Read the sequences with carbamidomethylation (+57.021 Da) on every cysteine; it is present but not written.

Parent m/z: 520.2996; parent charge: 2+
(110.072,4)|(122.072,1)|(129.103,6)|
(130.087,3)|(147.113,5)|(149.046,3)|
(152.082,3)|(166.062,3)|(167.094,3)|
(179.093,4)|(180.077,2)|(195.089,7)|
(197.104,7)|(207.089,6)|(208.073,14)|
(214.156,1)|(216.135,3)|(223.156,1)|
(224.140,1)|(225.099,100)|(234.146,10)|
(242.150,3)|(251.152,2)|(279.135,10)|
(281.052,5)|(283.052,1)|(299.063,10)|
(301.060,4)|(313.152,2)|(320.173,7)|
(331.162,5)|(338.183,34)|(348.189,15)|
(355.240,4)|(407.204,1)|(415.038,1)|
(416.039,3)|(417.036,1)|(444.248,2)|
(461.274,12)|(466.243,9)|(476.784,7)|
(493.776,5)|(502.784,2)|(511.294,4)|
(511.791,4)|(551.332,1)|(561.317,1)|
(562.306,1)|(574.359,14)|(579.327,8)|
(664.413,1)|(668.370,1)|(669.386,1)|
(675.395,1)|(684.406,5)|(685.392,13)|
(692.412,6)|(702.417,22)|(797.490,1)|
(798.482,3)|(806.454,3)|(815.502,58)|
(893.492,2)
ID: SHLQLLNSK, secure, 99%
Modifications: none
Calculated mass: 1038.5822 Da
Error: +2.4 ppm
Identified fragments:
110.072	immonium H
129.103	y1-H2O
130.087	y1-NH3
147.113	y1
197.104	a2
207.089	b2-H2O
214.156	int LQ-CO
216.135	y2-H2O
223.156	int HL-CO
225.099	b2
234.146	y2
242.150	int LQ
251.152	int HL
320.173	b3-H2O
331.162	y3-NH3
338.183	b3
348.189	y3
444.248	y4-NH3
461.274	y4
466.243	b4
476.784	y8^2
511.294	prec-H2O^2
511.791	prec-NH3^2
551.332	a5
561.317	b5-H2O
562.306	b5-NH3
574.359	y5
579.327	b5
664.413	a6
684.406	y6-H2O
685.392	y6-NH3
692.412	b6
702.417	y6
797.490	y7-H2O
798.482	y7-NH3
806.454	b7
815.502	y7
893.492	b8

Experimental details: This one is from Homo sapiens. enzyme=trypsin. Fragment ions were generated by HCD.